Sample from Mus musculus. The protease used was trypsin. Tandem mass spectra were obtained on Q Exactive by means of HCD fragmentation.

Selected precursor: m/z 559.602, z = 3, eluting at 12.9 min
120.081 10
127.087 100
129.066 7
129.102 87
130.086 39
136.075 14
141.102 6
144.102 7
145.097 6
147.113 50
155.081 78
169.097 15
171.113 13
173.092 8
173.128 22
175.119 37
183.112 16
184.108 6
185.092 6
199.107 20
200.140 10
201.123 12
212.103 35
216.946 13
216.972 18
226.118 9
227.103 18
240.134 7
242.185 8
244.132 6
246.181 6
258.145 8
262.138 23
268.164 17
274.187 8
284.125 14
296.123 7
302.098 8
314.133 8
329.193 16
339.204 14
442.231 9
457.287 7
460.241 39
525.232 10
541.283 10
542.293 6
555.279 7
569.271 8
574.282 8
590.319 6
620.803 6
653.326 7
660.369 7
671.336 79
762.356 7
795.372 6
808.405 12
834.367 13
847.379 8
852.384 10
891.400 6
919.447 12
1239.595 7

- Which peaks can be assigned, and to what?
  147.113: y1 +K, 262.138: y2 +D, 460.241: y4 +PT, 574.282: y5 +N, 671.336: y6 +P, 1239.595: y12, 155.081: b2 +GP, 212.103: b3 +G, 129.102: y1-H2O, 130.086: y1-NH3, 244.132: y2-H2O, 173.092: y3-H2O++, 442.231: y4-H2O, 653.326: y6-H2O, 127.087: a2, 184.108: a3, 171.113: PT-CO internal, 173.128: SL-CO internal, 183.112: SL-H2O internal, 199.107: PT internal, 201.123: SL internal, 227.103: PE internal, 284.125: GPE internal, 296.123: PTD-H2O internal, 314.133: PTD internal, 525.232: PNPTD internal

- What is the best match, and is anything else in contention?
  GPGPEGSSSLHPNPTDK
Conf.: secure, 99%
Not ruled out: none in contention